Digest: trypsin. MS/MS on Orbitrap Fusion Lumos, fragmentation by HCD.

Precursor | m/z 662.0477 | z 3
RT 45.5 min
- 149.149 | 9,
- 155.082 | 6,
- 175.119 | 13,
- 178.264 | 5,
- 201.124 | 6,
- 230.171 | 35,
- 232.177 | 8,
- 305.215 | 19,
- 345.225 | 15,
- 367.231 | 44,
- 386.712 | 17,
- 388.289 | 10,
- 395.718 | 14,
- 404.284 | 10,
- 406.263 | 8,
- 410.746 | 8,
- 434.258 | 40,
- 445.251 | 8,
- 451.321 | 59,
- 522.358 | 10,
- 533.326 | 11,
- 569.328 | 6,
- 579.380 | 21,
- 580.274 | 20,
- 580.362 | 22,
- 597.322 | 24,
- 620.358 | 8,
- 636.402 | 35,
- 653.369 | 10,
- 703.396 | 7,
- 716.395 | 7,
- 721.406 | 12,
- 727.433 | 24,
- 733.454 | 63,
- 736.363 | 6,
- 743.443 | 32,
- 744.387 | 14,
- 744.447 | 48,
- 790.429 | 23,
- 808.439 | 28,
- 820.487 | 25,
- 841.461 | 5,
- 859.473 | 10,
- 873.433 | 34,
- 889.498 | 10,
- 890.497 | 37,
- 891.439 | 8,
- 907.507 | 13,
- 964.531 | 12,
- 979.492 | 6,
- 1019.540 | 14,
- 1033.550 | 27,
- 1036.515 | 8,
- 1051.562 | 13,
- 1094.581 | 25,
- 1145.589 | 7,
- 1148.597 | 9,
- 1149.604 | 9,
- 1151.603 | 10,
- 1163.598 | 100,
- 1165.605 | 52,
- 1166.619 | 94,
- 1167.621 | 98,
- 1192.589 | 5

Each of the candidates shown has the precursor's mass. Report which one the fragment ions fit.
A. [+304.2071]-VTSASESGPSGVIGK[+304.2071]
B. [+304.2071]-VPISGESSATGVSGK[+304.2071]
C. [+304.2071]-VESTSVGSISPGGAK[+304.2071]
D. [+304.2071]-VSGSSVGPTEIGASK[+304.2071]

Choice C, [+304.2071]-VESTSVGSISPGGAK[+304.2071].

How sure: very strong, 99%
Peak assignments:
733.45,y5
451.32,y1
367.23,y5^2+
636.40,y4
808.44,b5
1033.55,b8-H2O
820.49,y6
790.43,b5-H2O
579.38,y3
305.22,tag ion
907.51,b6
1051.56,b8
964.53,b7
721.41,b4
533.33,b2
404.28,b1
522.36,y2
889.50,b6-H2O
410.75,y6^2+
620.36,b3
703.40,b4-H2O